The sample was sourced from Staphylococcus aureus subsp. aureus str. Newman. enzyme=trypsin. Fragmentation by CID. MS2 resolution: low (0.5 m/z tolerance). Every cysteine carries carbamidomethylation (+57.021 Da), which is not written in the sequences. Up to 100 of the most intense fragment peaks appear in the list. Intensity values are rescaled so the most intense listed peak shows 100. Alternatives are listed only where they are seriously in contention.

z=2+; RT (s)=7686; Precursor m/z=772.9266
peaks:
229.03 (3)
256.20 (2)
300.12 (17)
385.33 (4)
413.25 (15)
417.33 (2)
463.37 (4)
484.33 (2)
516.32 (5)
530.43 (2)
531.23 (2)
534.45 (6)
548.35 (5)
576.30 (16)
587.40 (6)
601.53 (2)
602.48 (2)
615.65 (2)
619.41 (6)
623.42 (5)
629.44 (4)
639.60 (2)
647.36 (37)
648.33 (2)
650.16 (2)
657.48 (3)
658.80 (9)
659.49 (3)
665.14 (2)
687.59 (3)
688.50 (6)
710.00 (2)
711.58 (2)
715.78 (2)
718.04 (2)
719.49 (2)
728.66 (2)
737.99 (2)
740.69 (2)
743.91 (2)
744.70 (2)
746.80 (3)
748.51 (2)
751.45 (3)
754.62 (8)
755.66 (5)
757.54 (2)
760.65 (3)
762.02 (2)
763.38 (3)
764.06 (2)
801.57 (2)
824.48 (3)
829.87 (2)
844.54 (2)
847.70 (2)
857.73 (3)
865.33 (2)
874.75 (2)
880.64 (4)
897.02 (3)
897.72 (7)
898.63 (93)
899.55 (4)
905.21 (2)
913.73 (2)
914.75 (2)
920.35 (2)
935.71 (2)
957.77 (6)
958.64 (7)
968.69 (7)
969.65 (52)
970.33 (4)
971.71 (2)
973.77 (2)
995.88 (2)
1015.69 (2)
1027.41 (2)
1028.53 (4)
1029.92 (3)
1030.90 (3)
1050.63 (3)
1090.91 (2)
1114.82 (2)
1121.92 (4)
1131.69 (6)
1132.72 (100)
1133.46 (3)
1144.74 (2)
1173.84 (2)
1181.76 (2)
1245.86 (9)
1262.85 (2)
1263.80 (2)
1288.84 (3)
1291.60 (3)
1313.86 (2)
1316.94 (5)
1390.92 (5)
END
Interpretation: DIAIYAPLTGEFVK(+8), probability 99%
Modifications: a heavy SILAC label on K14 | Calculated mass: 1543.8377 Da | Error: +0.6 ppm | Intensity explained: 67% | Bonds covered: 9 of 13 | Neutral mass: 1543.839 Da | Residues the ladder does not order: D1-I2, G10-V13
Peak annotations: 300.12 b3, 385.33 a4, 413.25 b4, 548.35 a5, 576.30 b5, 587.40 y5, 619.41 a6, 629.44 b6-18, 647.36 b6, 648.33 b6 isotope, 658.80 y12^2, 688.50 y6, 764.06 parent-18^2, 801.57 y7, 857.73 b8, 880.64 y8-18, 898.63 y8, 899.55 y8 isotope, 958.64 b9, 969.65 y9, 1132.72 y10, 1245.86 y11, 1316.94 y12, 1390.92 b13